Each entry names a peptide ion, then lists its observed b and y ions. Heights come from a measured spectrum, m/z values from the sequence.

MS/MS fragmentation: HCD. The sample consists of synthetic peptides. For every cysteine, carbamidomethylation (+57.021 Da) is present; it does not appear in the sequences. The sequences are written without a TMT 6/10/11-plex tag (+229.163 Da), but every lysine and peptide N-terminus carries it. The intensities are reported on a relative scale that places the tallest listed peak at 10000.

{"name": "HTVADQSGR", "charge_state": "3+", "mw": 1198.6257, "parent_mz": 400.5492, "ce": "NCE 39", "masses": [175.119, 184.118, 232.140, 234.642, 284.176, 319.172, 367.229, 447.231, 468.277, 562.258, 567.345, 633.295, 732.363], "heights": [10000, 2900, 1400, 1200, 400, 2000, 7100, 3601, 3101, 1500, 400, 2100, 300], "ann": ["y1+", "b1++", "y2+", "b2++", "b3++", "y3+", "b1+", "y4+", "b2+", "y5+", "b3+", "y6+", "y7+"]}

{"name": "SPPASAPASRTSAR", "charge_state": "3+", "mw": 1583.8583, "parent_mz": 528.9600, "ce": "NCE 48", "masses": [175.119, 246.156, 295.672, 317.202, 333.188, 339.188, 374.707, 414.255, 423.233, 434.236, 458.752, 502.268, 537.786, 582.345, 586.313, 634.839, 669.377, 677.369, 705.881, 740.414, 748.406, 845.459, 916.496, 1003.528, 1074.565, 1171.618], "heights": [6499, 600, 200, 10000, 900, 300, 100, 1400, 1700, 1801, 600, 800, 1300, 3701, 5000, 3601, 2600, 100, 100, 1000, 100, 700, 200, 300, 200, 300], "ann": ["y1+", "y2+", "y5++", "b1+", "y3+", "y6++", "y7++", "b2+", "y8++", "y4+", "y9++", "y10++", "y11++", "b4+", "y12++", "y13++", "b5+", "y6+", "b13++", "b6+", "y7+", "y8+", "y9+", "y10+", "y11+", "y12+"]}

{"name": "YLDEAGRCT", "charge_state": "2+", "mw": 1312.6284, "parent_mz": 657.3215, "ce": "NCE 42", "masses": [120.066, 280.096, 393.234, 436.197, 493.219, 506.318, 517.777, 564.256, 621.345, 693.298, 750.387, 808.325, 821.424, 878.446, 921.409], "heights": [500, 2200, 4800, 300, 500, 2300, 800, 2700, 10000, 4800, 6401, 1000, 2100, 2000, 1400], "ann": ["y1+", "y2+", "b1+", "y3+", "y4+", "b2+", "b7++", "y5+", "b3+", "y6+", "b4+", "y7+", "b5+", "b6+", "y8+"]}